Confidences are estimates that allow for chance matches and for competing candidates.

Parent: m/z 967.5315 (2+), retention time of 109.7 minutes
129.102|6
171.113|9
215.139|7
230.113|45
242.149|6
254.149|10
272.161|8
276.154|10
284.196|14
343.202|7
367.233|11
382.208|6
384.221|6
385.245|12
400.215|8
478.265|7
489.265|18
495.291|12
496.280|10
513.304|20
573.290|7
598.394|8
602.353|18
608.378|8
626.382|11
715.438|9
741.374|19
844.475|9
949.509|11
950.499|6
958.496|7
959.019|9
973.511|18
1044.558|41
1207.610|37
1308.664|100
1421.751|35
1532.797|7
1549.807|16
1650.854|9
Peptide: LGLTQITYAEEILNVEK (prob. 99%)
Modifications: none; Share of listed intensity explained: 89%; Backbone bonds with an ion: 13 of 16; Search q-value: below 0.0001; Order not shown by the fragments: L1-G2, N14-V15, E16-K17
Labelled peaks: 1308.664 = y11 | 230.113 = TQ internal | 1044.558 = y9 | 1207.610 = y10 | 1421.751 = y12 | 513.304 = b5 | 602.353 = y5 | 973.511 = y8 | 489.265 = y4 | 1549.807 = y13 | 284.196 = b3 | 385.245 = b4 | 495.291 = b5-H2O | 367.233 = b4-H2O | 626.382 = b6 | 496.280 = b5-NH3 | 276.154 = y2 | 254.149 = GLT-H2O internal | 715.438 = y6 | 959.019 = parent-NH3(2+) | 844.475 = y7 | 171.113 = b2 | 1650.854 = y14 | 598.394 = a6 | 400.215 = GLTQ internal | 608.378 = b6-H2O | 272.161 = GLT internal | 1532.797 = y13-NH3 | 478.265 = y8-H2O(2+) | 215.139 = LT internal | 242.149 = QI internal | 129.102 = y1-H2O

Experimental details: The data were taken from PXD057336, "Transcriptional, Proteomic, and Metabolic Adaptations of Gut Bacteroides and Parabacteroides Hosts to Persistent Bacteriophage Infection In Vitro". The protein sample was treated with trypsin for digestion. The measurements used Orbitrap Exploris 480 as the mass spectrometer and HCD for fragmentation.